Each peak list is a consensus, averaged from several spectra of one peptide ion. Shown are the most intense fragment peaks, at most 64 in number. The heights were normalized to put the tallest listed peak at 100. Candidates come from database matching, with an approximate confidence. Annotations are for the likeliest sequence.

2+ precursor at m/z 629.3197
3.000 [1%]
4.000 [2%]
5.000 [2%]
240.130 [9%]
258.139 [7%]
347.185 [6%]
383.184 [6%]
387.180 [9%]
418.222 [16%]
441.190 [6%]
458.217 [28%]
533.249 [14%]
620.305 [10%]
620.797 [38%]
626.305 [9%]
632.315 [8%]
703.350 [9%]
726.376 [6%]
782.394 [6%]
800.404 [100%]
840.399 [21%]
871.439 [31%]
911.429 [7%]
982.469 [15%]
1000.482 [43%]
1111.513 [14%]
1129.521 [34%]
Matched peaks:
240.13 b2-H2O+
258.14 b2+
347.19 y3+
383.18 internal-PAVD
387.18 b3+
418.22 y4+
441.19 b4-NH3+
458.22 b4+
533.25 y5+
620.31 parent-H2O++
620.80 parent-NH3++
626.31 b6+
632.32 y6+
703.35 y7+
782.39 y8-H2O+
800.40 y8+
840.40 b8+
871.44 y9+
911.43 b9+
982.47 b10+
1000.48 y10+
1111.51 b11+
1129.52 y11+
Candidate: KEEAPAVDAAEK
Estimated probability: 0.99
Modifications: none
Matched intensity: 98%
Residues the ladder does not order: none

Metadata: This one is from Zea mays. How were the ions fragmented? By CID.